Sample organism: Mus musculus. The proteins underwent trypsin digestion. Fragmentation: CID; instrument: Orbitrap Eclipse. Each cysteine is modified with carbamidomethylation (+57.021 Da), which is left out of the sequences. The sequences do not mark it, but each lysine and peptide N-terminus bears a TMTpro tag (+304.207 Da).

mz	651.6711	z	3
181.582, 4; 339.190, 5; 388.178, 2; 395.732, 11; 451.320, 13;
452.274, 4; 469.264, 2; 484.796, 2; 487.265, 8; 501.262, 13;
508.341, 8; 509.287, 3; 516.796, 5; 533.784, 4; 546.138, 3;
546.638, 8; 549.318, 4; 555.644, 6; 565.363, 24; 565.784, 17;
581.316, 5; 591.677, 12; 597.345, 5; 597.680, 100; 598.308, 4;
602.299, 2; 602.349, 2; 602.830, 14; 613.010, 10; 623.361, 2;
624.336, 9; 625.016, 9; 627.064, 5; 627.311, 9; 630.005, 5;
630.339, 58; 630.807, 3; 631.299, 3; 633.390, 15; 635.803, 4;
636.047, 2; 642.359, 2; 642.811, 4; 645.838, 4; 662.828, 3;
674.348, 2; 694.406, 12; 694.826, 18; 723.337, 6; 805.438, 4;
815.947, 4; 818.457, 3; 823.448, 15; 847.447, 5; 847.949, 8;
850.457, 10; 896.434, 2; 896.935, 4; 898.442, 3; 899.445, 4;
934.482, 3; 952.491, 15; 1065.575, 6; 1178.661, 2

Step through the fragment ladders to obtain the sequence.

With m/z 651.6711 and charge 3+, the precursor has a neutral mass of 1951.991 Da.

With water plus a proton (19.018) as the starting point, the y ladder from the C-terminus reads:
y1 451.320: +432.302 = K(+304.21)
y2 508.341: +57.021 = G
y3 565.363: +57.022 = G
y4 694.406: +129.043 = E
y5 823.448: +129.042 = E
y6 952.491: +129.043 = E
y7 1065.575: +113.084 = L/I
y8 1178.661: +113.086 = L/I
From the end of the y ladder to the whole peptide (MH+): 774.34 = a gap that this step does not resolve

Combined: (774.34 Da)LLEEEGGK. These steps give only the mass of each gap. L stands for leucine or isoleucine, which have the same mass.

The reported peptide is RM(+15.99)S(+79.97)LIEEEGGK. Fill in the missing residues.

Gap 774.34 -> (+304.21)-RM(+15.99)S(+79.97) (774.342)
Peptide mass: 1951.994 Da (calculated).

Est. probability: 99%
Labelled peaks: 339.190 b3-H3PO4++, 388.178 b3++, 395.732 b4-H3PO4++, 451.320 y1, 452.274 b5-H3PO4++, 501.262 b5++, 508.341 y2, 516.796 b6-H3PO4++, 565.363 y3, 565.784 b6++, 581.316 b7-H3PO4++, 630.339 prec-CH4SO+++, 645.838 b8-H3PO4++, 674.348 b9-H3PO4++, 694.406 y4, 694.826 b8++, 723.337 b9++, 805.438 y5-H2O, 823.448 y5, 934.482 y6-H2O, 952.491 y6, 1065.575 y7, 1178.661 y8